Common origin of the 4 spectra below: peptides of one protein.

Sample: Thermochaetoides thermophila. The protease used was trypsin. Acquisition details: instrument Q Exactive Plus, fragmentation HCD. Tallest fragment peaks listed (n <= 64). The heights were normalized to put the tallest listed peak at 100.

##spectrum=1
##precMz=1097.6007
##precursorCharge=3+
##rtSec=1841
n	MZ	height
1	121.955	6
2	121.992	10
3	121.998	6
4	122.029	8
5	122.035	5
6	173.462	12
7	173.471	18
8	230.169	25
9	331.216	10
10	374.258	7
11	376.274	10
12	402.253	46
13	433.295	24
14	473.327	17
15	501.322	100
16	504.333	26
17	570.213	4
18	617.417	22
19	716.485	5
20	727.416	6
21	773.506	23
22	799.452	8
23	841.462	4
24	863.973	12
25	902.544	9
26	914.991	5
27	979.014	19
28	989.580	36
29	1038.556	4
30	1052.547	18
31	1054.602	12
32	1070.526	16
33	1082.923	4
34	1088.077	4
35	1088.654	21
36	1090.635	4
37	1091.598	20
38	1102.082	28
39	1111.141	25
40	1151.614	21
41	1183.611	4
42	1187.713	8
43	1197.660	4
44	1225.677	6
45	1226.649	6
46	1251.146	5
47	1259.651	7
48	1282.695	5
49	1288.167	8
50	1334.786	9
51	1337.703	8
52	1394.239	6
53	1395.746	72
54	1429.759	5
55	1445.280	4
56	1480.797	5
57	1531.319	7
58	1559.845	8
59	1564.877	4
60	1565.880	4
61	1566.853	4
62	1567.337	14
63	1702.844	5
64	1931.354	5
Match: [TMT6plex]-TAVPENGGDIGK[TMT6plex]ETEFVVSEGVLAGK[TMT6plex]
Estimated confidence: 99%
Explained peaks: {"230.169": "tag ion", "331.216": "b1", "374.258": "a2", "376.274": "y1", "402.253": "b2", "433.295": "y2", "473.327": "a3", "501.322": "b3", "504.333": "y3", "570.213": "int PENGGD", "617.417": "y4", "716.485": "y5", "727.416": "b5", "773.506": "y6", "799.452": "b12++", "841.462": "b6", "863.973": "b13++", "902.544": "y7", "979.014": "b15++", "989.580": "y8", "1052.547": "b16++", "1054.602": "y16++", "1070.526": "b9", "1088.654": "y9", "1091.598": "precursor-H2O+++", "1102.082": "b17++", "1111.141": "y17++", "1151.614": "b18++", "1183.611": "b10", "1187.713": "y10", "1225.677": "y20++", "1251.146": "b20-NH3++", "1259.651": "b20++", "1282.695": "y21++", "1288.167": "b21++", "1334.786": "y11", "1337.703": "b22++", "1394.239": "b23++", "1395.746": "y23++", "1429.759": "b24++", "1445.280": "y24++", "1480.797": "y25++", "1564.877": "y13", "1565.880": "y13 isotope"}

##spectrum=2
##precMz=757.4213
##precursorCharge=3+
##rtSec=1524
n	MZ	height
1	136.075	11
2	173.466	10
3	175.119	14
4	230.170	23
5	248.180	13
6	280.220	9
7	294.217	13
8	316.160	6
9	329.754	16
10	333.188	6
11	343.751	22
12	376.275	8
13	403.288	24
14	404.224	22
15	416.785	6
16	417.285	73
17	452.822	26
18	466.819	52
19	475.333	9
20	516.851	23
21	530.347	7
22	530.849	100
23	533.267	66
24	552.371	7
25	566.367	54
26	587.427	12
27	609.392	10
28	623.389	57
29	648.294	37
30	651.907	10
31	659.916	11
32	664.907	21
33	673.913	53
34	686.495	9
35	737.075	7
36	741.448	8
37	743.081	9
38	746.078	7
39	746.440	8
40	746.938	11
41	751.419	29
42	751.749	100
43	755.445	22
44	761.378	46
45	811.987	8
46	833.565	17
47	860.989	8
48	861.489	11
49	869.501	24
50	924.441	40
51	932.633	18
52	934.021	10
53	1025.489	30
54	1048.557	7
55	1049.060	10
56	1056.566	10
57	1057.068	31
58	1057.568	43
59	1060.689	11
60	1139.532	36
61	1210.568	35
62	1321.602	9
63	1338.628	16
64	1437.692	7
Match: [TMT6plex]-K[TMT6plex]VFVQANTYLDEATGR
Estimated confidence: 99%
Explained peaks: {"136.075": "immonium Y", "175.119": "y1", "230.170": "tag ion", "294.217": "b1++", "316.160": "y3-NH3", "333.188": "y3", "343.751": "b2++", "404.224": "y4", "417.285": "b3++", "466.819": "b4++", "530.849": "b5++", "533.267": "y5", "566.367": "b6++", "587.427": "b1", "623.389": "b7++", "648.294": "y6", "664.907": "b8-H2O++", "673.913": "b8++", "686.495": "b2", "746.440": "b9-H2O++", "746.938": "b9-NH3++", "751.419": "precursor-H2O+++", "751.749": "precursor-NH3+++", "755.445": "b9++", "761.378": "y7", "811.987": "b10++", "833.565": "b3", "860.989": "b11-NH3++", "861.489": "b11-NH3++ isotope", "869.501": "b11++", "924.441": "y8", "932.633": "b4", "934.021": "b12++", "1025.489": "y9", "1060.689": "b5", "1139.532": "y10", "1210.568": "y11", "1321.602": "y12-NH3", "1338.628": "y12", "1437.692": "y13"}

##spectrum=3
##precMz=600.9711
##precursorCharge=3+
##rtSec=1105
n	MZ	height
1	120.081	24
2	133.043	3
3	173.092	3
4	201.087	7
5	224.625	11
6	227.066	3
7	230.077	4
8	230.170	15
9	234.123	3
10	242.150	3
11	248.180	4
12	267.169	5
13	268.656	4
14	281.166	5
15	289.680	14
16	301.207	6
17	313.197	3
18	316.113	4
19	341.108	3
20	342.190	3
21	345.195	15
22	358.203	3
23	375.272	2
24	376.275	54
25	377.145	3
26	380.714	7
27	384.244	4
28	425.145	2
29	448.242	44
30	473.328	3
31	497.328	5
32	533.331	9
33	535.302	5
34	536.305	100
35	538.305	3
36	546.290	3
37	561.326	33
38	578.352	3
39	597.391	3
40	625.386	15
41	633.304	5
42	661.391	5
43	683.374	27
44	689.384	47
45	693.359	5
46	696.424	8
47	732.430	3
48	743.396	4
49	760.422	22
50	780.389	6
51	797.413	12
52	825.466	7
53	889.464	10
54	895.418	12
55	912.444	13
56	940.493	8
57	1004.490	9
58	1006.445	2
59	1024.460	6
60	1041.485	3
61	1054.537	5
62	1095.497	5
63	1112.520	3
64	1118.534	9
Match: [TMT6plex]-AM[Oxidation]LQAEDNFC[Carbamidomethyl]K[TMT6plex]
Estimated confidence: 99%
Explained peaks: {"120.081": "immonium F", "133.043": "immonium C(cam)", "173.092": "int AE-CO", "201.087": "int AE", "230.077": "int DN", "230.170": "tag ion", "242.150": "int LQ", "268.656": "y2++", "301.207": "b1", "316.113": "int AED", "342.190": "y3++", "376.275": "y1", "377.145": "int DNF", "384.244": "b2-CH4SO", "448.242": "b2", "497.328": "b3-CH4SO", "533.331": "a3", "536.305": "y2", "561.326": "b3", "625.386": "b4-CH4SO", "661.391": "a4", "683.374": "y3", "689.384": "b4", "696.424": "b5-CH4SO", "732.430": "a5", "743.396": "b5-NH3", "760.422": "b5", "780.389": "y4-NH3", "797.413": "y4", "825.466": "b6-CH4SO", "889.464": "b6", "895.418": "y5-NH3", "912.444": "y5", "940.493": "b7-CH4SO", "1004.490": "b7", "1024.460": "y6-NH3", "1041.485": "y6", "1054.537": "b8-CH4SO", "1095.497": "y7-NH3", "1112.520": "y7", "1118.534": "b8"}

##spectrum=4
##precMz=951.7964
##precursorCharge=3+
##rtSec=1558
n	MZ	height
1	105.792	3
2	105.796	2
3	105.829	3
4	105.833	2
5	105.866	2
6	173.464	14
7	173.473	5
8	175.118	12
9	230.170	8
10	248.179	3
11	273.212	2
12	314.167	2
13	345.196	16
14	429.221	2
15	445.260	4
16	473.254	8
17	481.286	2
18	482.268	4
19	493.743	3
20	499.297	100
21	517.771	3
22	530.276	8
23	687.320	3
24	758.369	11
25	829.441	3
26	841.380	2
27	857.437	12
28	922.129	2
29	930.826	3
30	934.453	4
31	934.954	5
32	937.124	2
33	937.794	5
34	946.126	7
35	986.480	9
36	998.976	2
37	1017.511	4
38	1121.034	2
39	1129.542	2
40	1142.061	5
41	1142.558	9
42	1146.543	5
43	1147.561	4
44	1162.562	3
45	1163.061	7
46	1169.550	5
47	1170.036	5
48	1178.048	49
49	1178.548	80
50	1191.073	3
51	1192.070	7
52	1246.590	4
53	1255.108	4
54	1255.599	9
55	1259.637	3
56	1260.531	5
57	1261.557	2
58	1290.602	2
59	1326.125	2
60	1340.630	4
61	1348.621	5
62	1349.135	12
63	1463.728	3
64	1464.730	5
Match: [TMT6plex]-DQGPMVEC[Carbamidomethyl]NIGFIETYRDPAGVR
Estimated confidence: 99%
Explained peaks: {"175.118": "y1", "230.170": "tag ion", "345.196": "b1", "445.260": "a2", "473.254": "b2", "482.268": "y5-NH3", "499.297": "y5", "517.771": "y9++", "530.276": "b3", "758.369": "b5", "829.441": "a6", "857.437": "b6", "934.453": "y16++", "934.954": "y16++ isotope", "946.126": "precursor-NH3+++", "986.480": "b7", "998.976": "y17++", "1017.511": "y9-NH3", "1146.543": "y10-NH3", "1162.562": "y20++", "1163.061": "y20++ isotope", "1178.048": "b18++", "1178.548": "b18++ isotope", "1191.073": "y21++", "1246.590": "y22-NH3++", "1255.108": "y22++", "1255.599": "y22++ isotope", "1259.637": "y11-NH3", "1290.602": "b21++", "1463.728": "y13-NH3", "1464.730": "y13-NH3 isotope"}

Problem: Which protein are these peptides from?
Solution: Dipeptidyl peptidase 3 (CTHT_0009590, G0S0D1, Chaetomium thermophilum).

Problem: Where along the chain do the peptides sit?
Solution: TAVPENGGDIGKETEFVVSEGVLAGK (216-241), DQGPMVECNIGFIETYRDPAGVR (302-324), AMLQAEDNFCK (582-592), KVFVQANTYLDEATGR (670-685).

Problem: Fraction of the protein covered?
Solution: 76/717 residues (11%).